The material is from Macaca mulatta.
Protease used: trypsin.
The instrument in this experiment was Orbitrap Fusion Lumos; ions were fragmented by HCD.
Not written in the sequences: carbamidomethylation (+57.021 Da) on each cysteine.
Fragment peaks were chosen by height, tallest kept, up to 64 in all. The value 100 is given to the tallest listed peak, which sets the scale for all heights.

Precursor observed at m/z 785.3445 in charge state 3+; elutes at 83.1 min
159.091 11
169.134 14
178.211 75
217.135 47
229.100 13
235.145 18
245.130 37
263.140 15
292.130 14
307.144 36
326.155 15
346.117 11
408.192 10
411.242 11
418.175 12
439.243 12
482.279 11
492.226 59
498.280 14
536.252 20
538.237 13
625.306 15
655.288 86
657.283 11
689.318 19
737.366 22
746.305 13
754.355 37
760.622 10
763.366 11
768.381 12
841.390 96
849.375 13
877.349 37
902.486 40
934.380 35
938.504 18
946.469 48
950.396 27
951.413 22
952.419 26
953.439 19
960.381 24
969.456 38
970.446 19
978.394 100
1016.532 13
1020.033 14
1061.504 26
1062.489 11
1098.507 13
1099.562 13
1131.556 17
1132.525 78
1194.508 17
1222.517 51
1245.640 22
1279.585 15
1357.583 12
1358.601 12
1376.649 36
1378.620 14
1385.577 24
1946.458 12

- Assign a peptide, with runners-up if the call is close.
    AWRDCGMTPFYQSVYGQCK	secure, 99%

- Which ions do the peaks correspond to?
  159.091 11 Imm-W
169.134 14 unassigned
178.211 75 unassigned
217.135 47 internal-PF-28
229.100 13 unassigned
235.145 18 internal-VY-28
245.130 37 internal-PF
263.140 15 internal-VY
292.130 14 internal-YQ
307.144 36 y2
326.155 15 unassigned
346.117 11 internal-GQC
408.192 10 internal-PFY
411.242 11 unassigned
418.175 12 y3-17
439.243 12 unassigned
482.279 11 unassigned
492.226 59 y4
498.280 14 unassigned
536.252 20 internal-PFYQ
538.237 13 unassigned
625.306 15 unassigned
655.288 86 y5
657.283 11 unassigned
689.318 19 unassigned
737.366 22 unassigned
746.305 13 b6
754.355 37 y6
760.622 10 unassigned
763.366 11 unassigned
768.381 12 unassigned
841.390 96 y7
849.375 13 unassigned
877.349 37 b7
902.486 40 unassigned
934.380 35 unassigned
938.504 18 unassigned
946.469 48 unassigned
950.396 27 a8
951.413 22 b16-18^2
952.419 26 y8-17
953.439 19 unassigned
960.381 24 b8-18
969.456 38 y8
970.446 19 unassigned
978.394 100 b8
1016.532 13 unassigned
1020.033 14 unassigned
1061.504 26 unassigned
1062.489 11 unassigned
1098.507 13 unassigned
1099.562 13 unassigned
1131.556 17 unassigned
1132.525 78 y9
1194.508 17 unassigned
1222.517 51 b10
1245.640 22 unassigned
1279.585 15 y10
1357.583 12 a11
1358.601 12 unassigned
1376.649 36 y11
1378.620 14 unassigned
1385.577 24 b11
1946.458 12 unassigned

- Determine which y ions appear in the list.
  y2, y4, y5, y6, y7, y8, y9, y10 and y11.

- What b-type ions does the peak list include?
  b6, b7, b8, b10 and b11.

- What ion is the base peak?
  The peak at m/z 978.394 is b8: the first 8 residues (AWRDCGMT), charge 1+.

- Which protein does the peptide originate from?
  Fetuin B (FETUB, F6ZZW1), residues 100 to 118; the same sequence is also encoded elsewhere (other genes: 1).